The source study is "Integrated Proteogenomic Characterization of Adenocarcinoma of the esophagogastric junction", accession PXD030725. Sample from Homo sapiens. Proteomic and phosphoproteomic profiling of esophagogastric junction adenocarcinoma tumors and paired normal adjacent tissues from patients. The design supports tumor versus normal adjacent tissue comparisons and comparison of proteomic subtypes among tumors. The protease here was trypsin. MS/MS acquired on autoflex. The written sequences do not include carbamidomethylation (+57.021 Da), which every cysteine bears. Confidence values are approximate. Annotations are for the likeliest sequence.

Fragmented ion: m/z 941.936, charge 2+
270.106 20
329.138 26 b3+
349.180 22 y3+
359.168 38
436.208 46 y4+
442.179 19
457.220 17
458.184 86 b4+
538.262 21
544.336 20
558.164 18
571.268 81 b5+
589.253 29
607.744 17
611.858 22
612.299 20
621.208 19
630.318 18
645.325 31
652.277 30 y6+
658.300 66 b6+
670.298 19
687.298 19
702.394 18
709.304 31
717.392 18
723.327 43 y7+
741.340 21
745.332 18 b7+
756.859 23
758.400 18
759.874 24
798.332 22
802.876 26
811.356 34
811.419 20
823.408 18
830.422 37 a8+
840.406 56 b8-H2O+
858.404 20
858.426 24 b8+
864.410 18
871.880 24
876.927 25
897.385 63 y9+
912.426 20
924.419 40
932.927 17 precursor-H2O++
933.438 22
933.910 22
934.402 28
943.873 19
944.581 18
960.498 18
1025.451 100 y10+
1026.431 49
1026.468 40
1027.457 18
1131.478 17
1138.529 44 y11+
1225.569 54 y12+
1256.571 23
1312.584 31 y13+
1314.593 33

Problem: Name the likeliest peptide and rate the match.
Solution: NVDELSSLQSSADTSSSR (firm)